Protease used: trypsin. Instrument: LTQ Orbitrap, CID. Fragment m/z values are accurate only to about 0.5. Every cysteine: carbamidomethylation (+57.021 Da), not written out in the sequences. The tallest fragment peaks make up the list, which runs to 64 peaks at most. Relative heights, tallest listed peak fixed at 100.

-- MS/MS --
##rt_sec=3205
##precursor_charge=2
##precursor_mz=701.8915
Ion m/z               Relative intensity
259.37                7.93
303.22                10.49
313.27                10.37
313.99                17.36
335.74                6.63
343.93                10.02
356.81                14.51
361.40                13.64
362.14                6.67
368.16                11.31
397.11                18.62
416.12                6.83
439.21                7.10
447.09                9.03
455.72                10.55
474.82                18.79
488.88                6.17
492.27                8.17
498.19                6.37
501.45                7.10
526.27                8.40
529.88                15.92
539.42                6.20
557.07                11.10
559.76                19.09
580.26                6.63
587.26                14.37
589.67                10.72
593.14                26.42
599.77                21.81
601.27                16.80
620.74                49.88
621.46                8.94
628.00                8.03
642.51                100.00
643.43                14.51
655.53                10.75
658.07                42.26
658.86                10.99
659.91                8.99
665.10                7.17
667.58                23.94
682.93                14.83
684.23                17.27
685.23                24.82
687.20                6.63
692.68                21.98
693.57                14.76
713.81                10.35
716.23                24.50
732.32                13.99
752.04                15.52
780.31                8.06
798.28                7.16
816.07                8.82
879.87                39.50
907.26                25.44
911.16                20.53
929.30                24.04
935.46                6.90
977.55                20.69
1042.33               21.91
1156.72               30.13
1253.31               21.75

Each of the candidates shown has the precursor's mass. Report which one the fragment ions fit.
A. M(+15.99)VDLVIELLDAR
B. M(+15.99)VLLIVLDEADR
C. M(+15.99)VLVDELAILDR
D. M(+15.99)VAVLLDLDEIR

The answer is M(+15.99)VDLVIELLDAR, option A.

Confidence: 99%
Explained peaks:
* 343.93 = b3-H2O or y3-NH3
* 362.14 = b3
* 447.09 = a4
* 474.82 = b4
* 587.26 = y5
* 687.20 = b6
* 692.68 = prec-H2O²⁺
* 716.23 = y6
* 798.28 = b7-H2O
* 816.07 = b7
* 929.30 = b8
* 1042.33 = b9
* 1156.72 = y10